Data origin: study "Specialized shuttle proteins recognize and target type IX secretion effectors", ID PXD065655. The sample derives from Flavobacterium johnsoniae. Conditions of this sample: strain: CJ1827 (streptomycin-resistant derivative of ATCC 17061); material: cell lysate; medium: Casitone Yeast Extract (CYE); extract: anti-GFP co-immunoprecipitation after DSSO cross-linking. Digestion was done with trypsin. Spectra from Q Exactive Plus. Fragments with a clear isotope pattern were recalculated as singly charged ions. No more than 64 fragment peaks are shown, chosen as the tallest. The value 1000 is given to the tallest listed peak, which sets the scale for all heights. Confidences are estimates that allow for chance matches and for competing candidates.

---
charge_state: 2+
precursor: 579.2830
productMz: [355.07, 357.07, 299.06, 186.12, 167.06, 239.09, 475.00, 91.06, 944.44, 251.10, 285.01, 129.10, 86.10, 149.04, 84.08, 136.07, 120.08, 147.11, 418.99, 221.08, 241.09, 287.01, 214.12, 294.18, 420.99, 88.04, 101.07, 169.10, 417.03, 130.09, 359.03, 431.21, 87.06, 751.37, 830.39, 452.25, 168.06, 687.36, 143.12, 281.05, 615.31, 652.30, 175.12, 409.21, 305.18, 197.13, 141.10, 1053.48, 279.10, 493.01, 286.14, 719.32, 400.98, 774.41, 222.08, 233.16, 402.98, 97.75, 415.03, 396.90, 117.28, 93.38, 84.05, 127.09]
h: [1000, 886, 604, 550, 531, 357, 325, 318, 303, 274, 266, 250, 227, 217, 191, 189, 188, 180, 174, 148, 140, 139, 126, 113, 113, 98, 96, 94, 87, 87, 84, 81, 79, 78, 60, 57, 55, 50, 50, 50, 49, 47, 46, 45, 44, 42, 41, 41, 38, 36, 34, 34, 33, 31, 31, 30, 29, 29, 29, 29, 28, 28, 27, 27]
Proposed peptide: NVNGSAYFSAK, very high, 99%
Modifications: none | Monoisotopic mass: 1156.5513 Da | Precursor error: +0.1 ppm | Protein: Uncharacterized lipoprotein YddW, UPF0748 family (SAMN05444388_106142, A0A1M5Q0T9) | Residues: 366-376 | Measured neutral mass: 1156.551 Da
Fragment assignments: 84.08 [K-NH3 immonium], 87.06 [a1], 120.08 [F immonium], 129.10 [y1-H2O], 130.09 [y1-NH3], 136.07 [Y immonium], 147.11 [y1], 186.12 [a2], 214.12 [b2], 305.18 [y3], 452.25 [y4], 615.31 [y5], 944.44 [y9]